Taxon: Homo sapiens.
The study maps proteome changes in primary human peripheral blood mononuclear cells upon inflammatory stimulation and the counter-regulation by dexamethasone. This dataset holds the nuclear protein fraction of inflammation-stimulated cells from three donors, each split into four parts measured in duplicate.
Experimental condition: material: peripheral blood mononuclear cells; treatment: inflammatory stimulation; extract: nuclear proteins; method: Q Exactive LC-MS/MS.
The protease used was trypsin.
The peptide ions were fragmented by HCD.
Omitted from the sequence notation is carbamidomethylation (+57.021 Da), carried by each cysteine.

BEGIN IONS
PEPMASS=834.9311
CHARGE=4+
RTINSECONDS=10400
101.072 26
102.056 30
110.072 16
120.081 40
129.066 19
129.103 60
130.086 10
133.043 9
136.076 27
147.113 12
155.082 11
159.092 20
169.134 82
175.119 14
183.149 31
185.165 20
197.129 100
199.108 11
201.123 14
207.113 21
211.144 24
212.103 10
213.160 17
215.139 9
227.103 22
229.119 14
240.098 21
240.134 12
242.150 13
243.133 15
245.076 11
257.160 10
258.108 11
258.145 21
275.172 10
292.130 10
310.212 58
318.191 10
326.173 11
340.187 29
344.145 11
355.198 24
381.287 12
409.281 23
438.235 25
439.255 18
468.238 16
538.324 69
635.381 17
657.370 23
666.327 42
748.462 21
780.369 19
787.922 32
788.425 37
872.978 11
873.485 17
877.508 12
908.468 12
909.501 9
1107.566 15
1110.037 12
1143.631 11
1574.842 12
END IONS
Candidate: PVIVEPLEQLDDEDGLPEKLAQKNPMYQK
Match confidence: high
Elemental formula: C148H238N36O49S; Monoisotopic mass: 3335.6959 Da; Bonds covered: 17 of 28; From protein: Splicing factor, proline- and glutamine-rich (SFPQ, P23246); Protein positions: 444-472; Measured neutral mass: 3335.695 Da; Residues the ladder does not order: P1-V2, Q9-L10, D11-D14, G15-L16, P17-L20, A21-Q22, P25-M26
Peaks accounted for: 101.07 = Imm-Q; 102.06 = Imm-E; 129.10 = y1-H2O; 130.09 = y1-NH3; 136.08 = Imm-Y; 147.11 = y1; 169.13 = a2; 183.15 = int. PL-CO; 185.17 = int. VI-CO; 197.13 = b2; 199.11 = int. EP-CO; 201.12 = int. VE-CO; 211.14 = int. PL; 212.10 = int. NP; 213.16 = int. VI; 215.14 = int. LE-CO; 227.10 = int. EP; 229.12 = int. VE; 240.10 = int. EQ-H2O; 242.15 = int. QL; 243.13 = int. LE; 245.08 = int. DE; 257.16 = y2-H2O; 258.11 = int. EQ; 258.15 = y2-NH3; 275.17 = y2; 292.13 = int. YQ; 310.21 = b3; 326.17 = int. VEP; 340.19 = int. EPL; 344.15 = int. LDD; 355.20 = int. PEK; 381.29 = a4; 409.28 = b4; 438.24 = y3; 439.26 = int. IVEP; 538.32 = b5; 635.38 = b6; 666.33 = y5; 748.46 = b7; 780.37 = y6; 787.92 = y13++; 788.43 = y13++ 13C; 872.98 = y15++; 873.49 = y15++ 13C; 877.51 = b8; 908.47 = y7; 1107.57 = y9; 1110.04 = y19++; 1574.84 = y13